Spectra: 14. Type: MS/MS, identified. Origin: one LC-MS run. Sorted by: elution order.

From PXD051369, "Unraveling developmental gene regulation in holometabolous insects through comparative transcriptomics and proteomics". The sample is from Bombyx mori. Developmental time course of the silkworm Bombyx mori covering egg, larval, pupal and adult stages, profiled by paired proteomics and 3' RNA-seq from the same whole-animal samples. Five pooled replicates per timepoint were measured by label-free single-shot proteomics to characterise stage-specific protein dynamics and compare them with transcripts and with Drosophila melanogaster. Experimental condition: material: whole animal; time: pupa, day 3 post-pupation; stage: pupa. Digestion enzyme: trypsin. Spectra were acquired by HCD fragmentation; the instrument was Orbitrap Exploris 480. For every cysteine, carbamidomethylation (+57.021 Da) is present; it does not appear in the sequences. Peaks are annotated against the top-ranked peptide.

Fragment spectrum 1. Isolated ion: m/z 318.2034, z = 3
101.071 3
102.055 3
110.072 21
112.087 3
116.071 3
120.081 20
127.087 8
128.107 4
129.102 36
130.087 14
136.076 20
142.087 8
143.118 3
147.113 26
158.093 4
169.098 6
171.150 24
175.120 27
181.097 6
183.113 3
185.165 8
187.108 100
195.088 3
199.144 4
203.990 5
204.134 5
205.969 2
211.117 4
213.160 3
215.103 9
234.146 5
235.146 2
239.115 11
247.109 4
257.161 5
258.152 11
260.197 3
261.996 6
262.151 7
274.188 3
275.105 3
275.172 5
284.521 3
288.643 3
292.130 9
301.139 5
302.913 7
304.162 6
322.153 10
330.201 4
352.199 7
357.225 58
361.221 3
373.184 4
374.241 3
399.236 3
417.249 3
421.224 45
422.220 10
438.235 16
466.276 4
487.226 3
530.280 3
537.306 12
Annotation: 147.113 = y1 +K, 260.197 = y2 +L, 374.241 = y3 +N, 284.521 = y7 3+, 239.115 = b2 +TH, 352.199 = b3 +I, 129.102 = y1-H2O, 130.087 = y1-NH3, 211.117 = a2, 110.072 = H immonium
Best candidate: THIVKNLK
Confidence: very likely
Modifications: none

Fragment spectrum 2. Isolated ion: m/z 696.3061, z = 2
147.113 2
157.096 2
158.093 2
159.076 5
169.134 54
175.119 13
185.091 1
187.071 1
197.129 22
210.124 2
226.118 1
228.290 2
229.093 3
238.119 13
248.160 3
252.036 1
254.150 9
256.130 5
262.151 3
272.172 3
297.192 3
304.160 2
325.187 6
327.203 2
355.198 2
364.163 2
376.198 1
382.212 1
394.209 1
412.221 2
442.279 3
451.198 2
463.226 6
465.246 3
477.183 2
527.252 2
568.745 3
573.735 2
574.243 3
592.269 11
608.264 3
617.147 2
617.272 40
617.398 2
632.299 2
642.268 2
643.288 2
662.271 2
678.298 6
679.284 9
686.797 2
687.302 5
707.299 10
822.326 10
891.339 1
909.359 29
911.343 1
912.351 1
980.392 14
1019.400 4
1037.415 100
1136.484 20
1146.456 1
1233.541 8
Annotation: 175.119 = y1 +R, 262.151 = y2 +S, 376.198 = y3 +N, 463.226 = y4 +S, 592.269 = y5 +E, 707.299 = y6 +D, 822.326 = y7 +D, 909.359 = y8 +S, 980.392 = y9 +A, 1037.415 = y10 +G, 1136.484 = y11 +V, 568.745 = y11 2+, 1233.541 = y12 +P, 617.272 = y12 2+, 159.076 = b2 +GT, 256.130 = b3 +P, 355.198 = b4 +V, 412.221 = b5 +G, 158.093 = y1-NH3, 891.339 = y8-H2O, 1019.400 = y10-H2O, 608.264 = y12-H2O 2+, 238.119 = b3-H2O, 394.209 = b5-H2O, 465.246 = b6-H2O, 327.203 = a4, 687.302 = p-H2O 2+, 157.096 = internal-VG, 169.134 = internal-PV-CO, 197.129 = internal-PV, 254.150 = internal-PVG, 325.187 = internal-PVGA
Best candidate: GTPVGASDDESNSR
Confidence: near certain
Modifications: none; Protein's organism: Bombyx mori

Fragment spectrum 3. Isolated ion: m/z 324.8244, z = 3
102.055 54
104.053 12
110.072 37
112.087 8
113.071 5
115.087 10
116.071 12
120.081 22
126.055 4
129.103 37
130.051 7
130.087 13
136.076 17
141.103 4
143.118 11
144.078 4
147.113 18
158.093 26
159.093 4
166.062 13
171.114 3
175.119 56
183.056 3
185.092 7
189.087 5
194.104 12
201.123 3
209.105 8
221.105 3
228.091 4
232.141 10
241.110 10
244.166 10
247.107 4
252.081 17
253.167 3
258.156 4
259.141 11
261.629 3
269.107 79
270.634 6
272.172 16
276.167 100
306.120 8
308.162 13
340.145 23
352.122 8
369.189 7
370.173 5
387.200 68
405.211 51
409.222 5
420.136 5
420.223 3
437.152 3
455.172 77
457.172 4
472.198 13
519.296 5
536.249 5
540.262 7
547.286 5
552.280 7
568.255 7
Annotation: 175.119 = y1 +R, 276.167 = y2 +T, 405.211 = y3 +E, 269.107 = b2 +MH, 340.145 = b3 +A, 455.172 = b4 +D, 228.091 = b4 2+, 568.255 = b5 +I, 158.093 = y1-NH3, 258.156 = y2-H2O, 259.141 = y2-NH3, 387.200 = y3-H2O, 194.104 = y3-H2O 2+, 308.162 = y5-H2O 2+, 241.110 = a2, 540.262 = a5, 209.105 = internal-HA, 102.055 = E immonium, 104.053 = M immonium, 110.072 = H immonium, 112.087 = R-NH3 immonium
Best candidate: MHADIETR
Confidence: near certain
Modifications: none

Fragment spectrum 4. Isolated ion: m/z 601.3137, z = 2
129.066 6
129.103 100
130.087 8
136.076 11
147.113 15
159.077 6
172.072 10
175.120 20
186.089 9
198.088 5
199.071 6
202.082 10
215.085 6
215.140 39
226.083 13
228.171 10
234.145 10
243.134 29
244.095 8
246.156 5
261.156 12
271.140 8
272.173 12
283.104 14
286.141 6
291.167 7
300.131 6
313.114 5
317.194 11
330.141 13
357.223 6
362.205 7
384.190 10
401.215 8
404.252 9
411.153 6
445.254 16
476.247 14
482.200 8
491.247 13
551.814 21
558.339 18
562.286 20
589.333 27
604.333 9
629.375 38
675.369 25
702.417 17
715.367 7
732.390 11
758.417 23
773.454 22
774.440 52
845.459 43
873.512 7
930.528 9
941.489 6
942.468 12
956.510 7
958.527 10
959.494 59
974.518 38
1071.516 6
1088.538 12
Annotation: 175.120 = y1 +R, 246.156 = y2 +A, 317.194 = y3 +A, 445.254 = y4 +Q, 558.339 = y5 +L, 629.375 = y6 +A, 758.417 = y7 +E, 959.494 = y9 +NS, 1088.538 = y10 +E, 243.134 = b2 +LE, 941.489 = y9-H2O, 942.468 = y9-NH3, 1071.516 = y10-NH3, 215.140 = a2, 271.140 = internal-QAA
Best candidate: LENSEALQAAR
Confidence: near certain
Modifications: none; Protein's organism: Bombyx mori
Apparently also in the isolation window: VKELQAELGSK (2+), giving 147.113 = y1, 228.171 = b2, 234.145 = y2, 291.167 = y3, 404.252 = y4, 604.333 = y6, 732.390 = y7, 974.518 = y9

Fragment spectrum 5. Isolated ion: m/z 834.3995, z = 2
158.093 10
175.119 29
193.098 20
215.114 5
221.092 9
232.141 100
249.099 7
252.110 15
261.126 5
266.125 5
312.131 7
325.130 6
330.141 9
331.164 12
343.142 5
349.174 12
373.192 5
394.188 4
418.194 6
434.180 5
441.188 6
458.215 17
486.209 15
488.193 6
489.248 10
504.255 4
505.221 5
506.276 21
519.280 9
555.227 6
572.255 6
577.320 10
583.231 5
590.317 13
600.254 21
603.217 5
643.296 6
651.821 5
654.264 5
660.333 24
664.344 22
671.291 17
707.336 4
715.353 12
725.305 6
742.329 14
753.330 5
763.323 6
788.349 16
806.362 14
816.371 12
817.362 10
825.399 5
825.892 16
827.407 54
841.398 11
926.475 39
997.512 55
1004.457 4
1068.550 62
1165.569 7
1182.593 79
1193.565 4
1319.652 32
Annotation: 175.119 = y1 +R, 506.276 = y4 +PYA, 664.344 = y6 +SA, 827.407 = y7 +Y, 926.475 = y8 +V, 997.512 = y9 +A, 1068.550 = y10 +A, 1182.593 = y11 +N, 1319.652 = y12 +H, 660.333 = y12 2+, 221.092 = b2 +GY, 486.209 = b4 +QH, 600.254 = b5 +N, 671.291 = b6 +A, 742.329 = b7 +A, 841.398 = b8 +V, 1004.457 = b9 +Y, 158.093 = y1-NH3, 489.248 = y4-NH3, 1165.569 = y11-NH3, 651.821 = y12-NH3 2+, 715.353 = y13-H2O 2+, 583.231 = b5-NH3, 654.264 = b6-NH3, 725.305 = b7-NH3, 193.098 = a2, 458.215 = a4, 572.255 = a5, 643.296 = a6, 825.399 = p-H2O 2+, 825.892 = p-NH3 2+, 252.110 = internal-HN, 261.126 = internal-PY, 266.125 = internal-QH, 394.188 = internal-HNAA
Best candidate: GYQHNAAVYSAPYAR
Confidence: near certain
Modifications: none

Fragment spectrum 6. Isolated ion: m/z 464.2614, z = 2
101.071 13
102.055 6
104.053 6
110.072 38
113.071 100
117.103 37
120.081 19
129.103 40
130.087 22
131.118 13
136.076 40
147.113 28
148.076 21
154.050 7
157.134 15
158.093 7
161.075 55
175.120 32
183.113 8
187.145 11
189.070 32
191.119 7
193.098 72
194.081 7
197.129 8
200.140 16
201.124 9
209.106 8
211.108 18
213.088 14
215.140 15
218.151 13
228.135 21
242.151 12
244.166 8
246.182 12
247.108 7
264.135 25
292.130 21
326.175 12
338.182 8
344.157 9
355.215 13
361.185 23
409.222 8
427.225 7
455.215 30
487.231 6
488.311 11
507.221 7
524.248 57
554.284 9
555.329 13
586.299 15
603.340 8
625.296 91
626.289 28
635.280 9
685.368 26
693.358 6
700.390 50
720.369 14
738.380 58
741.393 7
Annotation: 147.113 = y1 +K, 246.182 = y2 +V, 488.311 = y4 +LE, 603.340 = y5 +D, 700.390 = y6 +P, 228.135 = b2 +VQ, 129.103 = y1-H2O, 130.087 = y1-NH3, 211.108 = b2-NH3, 200.140 = a2, 101.071 = Q immonium, 102.055 = E immonium
Best candidate: VQPDLEVK
Confidence: very likely
Modifications: none

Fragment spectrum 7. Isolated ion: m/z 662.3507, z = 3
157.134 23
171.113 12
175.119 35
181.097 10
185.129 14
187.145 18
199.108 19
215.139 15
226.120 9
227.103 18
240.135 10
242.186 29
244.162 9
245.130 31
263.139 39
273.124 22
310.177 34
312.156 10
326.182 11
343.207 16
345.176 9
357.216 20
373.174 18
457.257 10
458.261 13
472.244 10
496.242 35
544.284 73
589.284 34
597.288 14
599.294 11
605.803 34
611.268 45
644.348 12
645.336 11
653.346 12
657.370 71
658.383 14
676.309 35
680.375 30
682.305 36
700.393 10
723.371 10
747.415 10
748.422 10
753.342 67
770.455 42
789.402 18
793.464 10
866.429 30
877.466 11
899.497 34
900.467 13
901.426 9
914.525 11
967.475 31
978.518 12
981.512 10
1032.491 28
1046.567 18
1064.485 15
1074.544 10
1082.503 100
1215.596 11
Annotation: 175.119 = y1 +R, 343.207 = y3 +PA, 457.257 = y4 +N, 544.284 = y5 +S, 657.370 = y6 +L, 770.455 = y7 +I, 899.497 = y8 +E, 1046.567 = y9 +F, 1215.596 = b10, 326.182 = y3-NH3, 240.135 = b2-H2O, 723.371 = b6-H2O, 599.294 = b10-H2O 2+
Best candidate: EKKEPEPTFEILSNPAR
Confidence: near certain
Modifications: none; Protein's organism: Bombyx mori

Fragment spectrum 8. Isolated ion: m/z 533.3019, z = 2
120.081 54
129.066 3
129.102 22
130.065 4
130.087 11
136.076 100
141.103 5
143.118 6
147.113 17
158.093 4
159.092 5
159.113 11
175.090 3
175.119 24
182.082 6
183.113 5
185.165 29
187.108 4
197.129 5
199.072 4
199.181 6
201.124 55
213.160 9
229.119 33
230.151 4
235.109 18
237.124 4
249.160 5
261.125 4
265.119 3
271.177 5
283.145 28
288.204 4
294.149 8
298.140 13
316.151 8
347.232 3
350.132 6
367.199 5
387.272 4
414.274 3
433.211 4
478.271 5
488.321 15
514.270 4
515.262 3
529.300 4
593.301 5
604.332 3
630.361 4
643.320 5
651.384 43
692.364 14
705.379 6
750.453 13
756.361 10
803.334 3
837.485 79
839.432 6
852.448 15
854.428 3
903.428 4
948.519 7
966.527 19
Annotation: 175.119 = y1 +R, 288.204 = y2 +L, 387.272 = y3 +V, 488.321 = y4 +T, 651.384 = y5 +Y, 750.453 = y6 +V, 837.485 = y7 +S, 966.527 = y8 +E, 229.119 = b2 +VE, 316.151 = b3 +S, 158.093 = y1-NH3, 271.177 = y2-NH3, 948.519 = y8-H2O, 298.140 = b3-H2O, 201.124 = a2, 159.113 = internal-SV-CO, 185.165 = internal-VL-CO, 187.108 = internal-SV, 213.160 = internal-VL, 237.124 = internal-YT-CO, 265.119 = internal-YT, 136.076 = Y immonium
Best candidate: VESVYTVLR
Confidence: near certain
Modifications: none; Protein's organism: Bombyx mori
Apparently also in the isolation window: YFYDALM[Oxidation]K (2+), giving 147.113 = y1, 294.149 = y2, 478.271 = y4, 593.301 = y5, 756.361 = y6, 903.428 = y7

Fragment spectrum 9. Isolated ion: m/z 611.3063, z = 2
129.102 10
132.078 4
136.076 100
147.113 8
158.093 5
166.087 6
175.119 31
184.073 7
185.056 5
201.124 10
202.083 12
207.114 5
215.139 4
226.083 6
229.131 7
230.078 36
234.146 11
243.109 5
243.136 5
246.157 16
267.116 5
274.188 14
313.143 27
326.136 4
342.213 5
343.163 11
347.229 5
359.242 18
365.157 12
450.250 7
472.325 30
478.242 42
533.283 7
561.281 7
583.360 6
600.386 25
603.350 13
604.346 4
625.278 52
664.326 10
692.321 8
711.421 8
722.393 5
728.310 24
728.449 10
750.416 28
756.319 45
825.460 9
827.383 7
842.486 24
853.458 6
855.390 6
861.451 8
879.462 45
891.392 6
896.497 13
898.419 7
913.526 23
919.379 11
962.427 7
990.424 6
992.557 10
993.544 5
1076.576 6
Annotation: 175.119 = y1 +R, 274.188 = y2 +V, 603.350 = y5 +SLE, 750.416 = y6 +F, 879.462 = y7 +E, 992.557 = y8 +I, 230.078 = b2 +ND, 343.163 = b3 +I, 158.093 = y1-NH3, 861.451 = y7-H2O, 326.136 = b3-NH3, 202.083 = a2
Best candidate: NDIEFSLEVR
Confidence: very likely
Modifications: none; Protein's organism: Bombyx mori

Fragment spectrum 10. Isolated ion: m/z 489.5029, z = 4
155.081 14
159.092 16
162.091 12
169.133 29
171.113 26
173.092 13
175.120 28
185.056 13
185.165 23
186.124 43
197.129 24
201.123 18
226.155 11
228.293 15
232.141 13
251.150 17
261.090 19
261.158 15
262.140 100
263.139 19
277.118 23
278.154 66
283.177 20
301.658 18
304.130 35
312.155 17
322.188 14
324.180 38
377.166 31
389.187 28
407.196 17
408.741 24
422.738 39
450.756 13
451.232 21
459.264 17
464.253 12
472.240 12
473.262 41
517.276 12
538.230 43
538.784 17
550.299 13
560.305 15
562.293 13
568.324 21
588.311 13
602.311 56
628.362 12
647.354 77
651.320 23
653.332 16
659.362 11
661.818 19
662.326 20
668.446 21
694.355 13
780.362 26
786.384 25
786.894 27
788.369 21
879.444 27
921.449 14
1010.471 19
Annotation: 278.154 = y2 +MK, 407.196 = y3 +E, 538.230 = y4 +M, 651.320 = y5 +I, 780.362 = y6 +E, 879.444 = y7 +V, 1010.471 = y8 +M, 786.384 = y13 2+, 473.262 = b9 2+, 538.784 = b10 2+ +M, 588.311 = b11 2+ +V, 389.187 = y3-H2O, 464.253 = b5-NH3, 232.141 = b5-H2O 2+, 171.113 = a2, 283.177 = internal-PGK, 312.155 = internal-PVD
Best candidate: TPGKPVDLHMVEIMEMK
Confidence: near certain
Modifications: none; Protein's organism: Bombyx mori

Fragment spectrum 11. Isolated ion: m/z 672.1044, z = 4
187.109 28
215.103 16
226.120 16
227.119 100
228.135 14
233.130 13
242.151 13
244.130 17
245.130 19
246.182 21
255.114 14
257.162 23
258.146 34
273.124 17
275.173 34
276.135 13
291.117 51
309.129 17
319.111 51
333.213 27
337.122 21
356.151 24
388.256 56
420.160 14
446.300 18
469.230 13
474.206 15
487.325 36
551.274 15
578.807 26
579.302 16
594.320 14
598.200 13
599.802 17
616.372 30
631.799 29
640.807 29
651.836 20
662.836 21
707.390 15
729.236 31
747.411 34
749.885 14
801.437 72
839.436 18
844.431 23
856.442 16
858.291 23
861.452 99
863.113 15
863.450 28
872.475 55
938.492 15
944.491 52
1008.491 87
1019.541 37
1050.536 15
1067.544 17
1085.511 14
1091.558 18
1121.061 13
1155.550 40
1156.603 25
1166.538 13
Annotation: 246.182 = y2 +VK, 333.213 = y3 +S, 446.300 = y4 +I, 801.437 = y7 +PEE, 872.475 = y8 +A, 1019.541 = y9 +F, 1156.603 = y10 +H, 578.807 = y10 2+, 749.885 = y13 2+ +DVQ, 863.450 = y15 2+ +NL, 1050.536 = y18 2+ +FQV, 215.103 = b2 +VD, 245.130 = b6 3+, 861.452 = b7 +Q, 594.320 = b10 2+ +VNL, 651.836 = b11 2+ +D, 844.431 = b7-NH3, 187.109 = a2, 469.230 = internal-PEEI
Best candidate: VDKDKFQVNLDVQHFAPEEISVK
Confidence: near certain
Modifications: none

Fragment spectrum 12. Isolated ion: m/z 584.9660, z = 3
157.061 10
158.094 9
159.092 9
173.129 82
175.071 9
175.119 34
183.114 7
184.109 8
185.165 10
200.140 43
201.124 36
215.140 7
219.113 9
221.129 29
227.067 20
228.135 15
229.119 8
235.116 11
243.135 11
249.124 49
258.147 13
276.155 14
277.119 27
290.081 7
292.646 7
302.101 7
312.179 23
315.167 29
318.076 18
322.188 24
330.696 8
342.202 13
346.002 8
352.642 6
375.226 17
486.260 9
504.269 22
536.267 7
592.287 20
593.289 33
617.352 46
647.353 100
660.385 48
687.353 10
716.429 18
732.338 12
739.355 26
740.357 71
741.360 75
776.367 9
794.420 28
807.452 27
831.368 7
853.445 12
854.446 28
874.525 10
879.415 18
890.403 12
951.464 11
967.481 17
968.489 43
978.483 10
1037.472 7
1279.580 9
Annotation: 276.155 = y2 +EK, 375.226 = y3 +V, 504.269 = y4 +E, 617.352 = y5 +I, 716.429 = y6 +V, 890.403 = b8, 1037.472 = b9 +F, 258.147 = y2-H2O, 486.260 = y4-H2O, 184.109 = a2
Best candidate: NPPHSIEDFVIEVEK
Confidence: very likely
Modifications: none; Protein's organism: Bombyx mori

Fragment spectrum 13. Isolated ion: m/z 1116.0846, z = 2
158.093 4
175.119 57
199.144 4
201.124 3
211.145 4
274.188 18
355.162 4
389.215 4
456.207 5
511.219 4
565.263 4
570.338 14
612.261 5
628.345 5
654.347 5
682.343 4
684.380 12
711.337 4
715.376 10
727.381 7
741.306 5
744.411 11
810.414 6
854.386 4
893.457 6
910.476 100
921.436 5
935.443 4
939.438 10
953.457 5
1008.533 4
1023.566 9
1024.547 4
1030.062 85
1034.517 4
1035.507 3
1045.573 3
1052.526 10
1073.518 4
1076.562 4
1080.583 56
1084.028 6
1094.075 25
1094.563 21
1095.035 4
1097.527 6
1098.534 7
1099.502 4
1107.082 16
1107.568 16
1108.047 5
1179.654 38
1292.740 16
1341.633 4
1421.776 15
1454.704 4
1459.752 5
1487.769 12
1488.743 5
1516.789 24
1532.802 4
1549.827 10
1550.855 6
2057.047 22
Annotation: 175.119 = y1 +R, 744.411 = y6, 1045.573 = y9 +TTV, 1516.789 = y13, 1030.062 = y18 2+, 715.376 = b7, 1073.518 = b10 +PTC, 1487.769 = b14, 2057.047 = b19, 158.093 = y1-NH3, 727.381 = y6-NH3, 1107.082 = p-H2O 2+, 1107.568 = p-NH3 2+
Best candidate: GDATTLRPTCITTVPLIMDR
Confidence: very likely
Modifications: only the fixed ones

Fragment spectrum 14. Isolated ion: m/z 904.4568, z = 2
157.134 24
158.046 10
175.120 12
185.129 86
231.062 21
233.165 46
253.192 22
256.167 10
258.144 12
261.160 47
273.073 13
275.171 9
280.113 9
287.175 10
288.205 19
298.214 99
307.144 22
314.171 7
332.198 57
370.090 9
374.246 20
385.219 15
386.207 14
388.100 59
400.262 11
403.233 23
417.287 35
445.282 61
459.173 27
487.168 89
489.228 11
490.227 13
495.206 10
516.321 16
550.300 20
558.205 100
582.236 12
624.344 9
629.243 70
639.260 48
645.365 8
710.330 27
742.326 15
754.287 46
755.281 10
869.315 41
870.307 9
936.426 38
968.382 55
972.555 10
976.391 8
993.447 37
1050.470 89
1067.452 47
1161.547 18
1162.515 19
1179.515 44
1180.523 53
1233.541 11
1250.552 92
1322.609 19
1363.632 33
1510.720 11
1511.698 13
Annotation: 275.171 = y2 +QK, 403.233 = y3 +Q, 550.300 = y4 +F, 710.330 = y5 +C, 936.426 = y7 +PE, 993.447 = y8 +G, 1050.470 = y9 +G, 1179.515 = y10 +E, 1250.552 = y11 +A, 1363.632 = y12 +I, 1510.720 = y13 +F, 185.129 = b2 +IA, 298.214 = b3 +L, 445.282 = b4 +F, 258.144 = y2-NH3, 385.219 = y3-H2O, 386.207 = y3-NH3, 157.134 = a2, 417.287 = a4, 314.171 = internal-IAE, 332.198 = internal-ALF, 374.246 = internal-LFI, 1180.523 = y10 13C
Best candidate: IALFIAEGGPECFQQK
Confidence: near certain
Modifications: only the fixed ones; Protein's organism: Bombyx mori